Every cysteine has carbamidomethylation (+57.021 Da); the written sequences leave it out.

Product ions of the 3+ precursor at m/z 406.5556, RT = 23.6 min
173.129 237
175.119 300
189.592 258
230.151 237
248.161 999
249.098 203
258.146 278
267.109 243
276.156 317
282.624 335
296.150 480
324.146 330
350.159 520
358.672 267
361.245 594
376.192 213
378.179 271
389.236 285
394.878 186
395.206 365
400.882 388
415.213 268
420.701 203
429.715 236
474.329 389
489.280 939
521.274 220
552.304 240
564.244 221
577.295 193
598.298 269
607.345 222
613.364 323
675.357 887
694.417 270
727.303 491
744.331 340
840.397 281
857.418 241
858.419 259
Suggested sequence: KEHEGYLITK
Probability correct: 99%
Modifications: none
Chemical formula: C55H88N14O17
Calculated monoisotopic mass: 1216.6452 Da
Precursor error: -0.2 ppm
Share of listed intensity explained: 50%
Protein: Coenzyme A biosynthesis bifunctional protein CoaBC (dfp, O66997)
Annotation:
248.161	y2+
361.245	y3+
474.329	y4+
694.417	y6+
258.146	b2+
395.206	b3+
744.331	b6+
857.418	b7+
378.179	b3-NH3+
189.592	b3-NH3++
564.244	b5-NH3+
282.624	b5-NH3++
727.303	b6-NH3+
840.397	b7-NH3+
420.701	b7-NH3++
230.151	a2+
400.882	p-NH3+++
249.098	internal EH-H2O
267.109	internal EH
858.419	b7+ M+1

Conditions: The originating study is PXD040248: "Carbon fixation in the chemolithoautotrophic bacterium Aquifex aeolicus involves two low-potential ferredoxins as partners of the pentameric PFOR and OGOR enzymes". Taxon: Aquifex aeolicus. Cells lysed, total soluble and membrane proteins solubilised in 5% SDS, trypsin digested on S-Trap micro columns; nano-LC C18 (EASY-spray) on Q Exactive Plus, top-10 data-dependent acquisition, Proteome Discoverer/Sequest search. Recorded for this sample: strain: VF5; material: cells; medium: SME mineral medium with H2/CO2 and thiosulfate; time: late exponential phase; extract: soluble fraction. Digestion enzyme: trypsin. MS2 fragmentation method: HCD.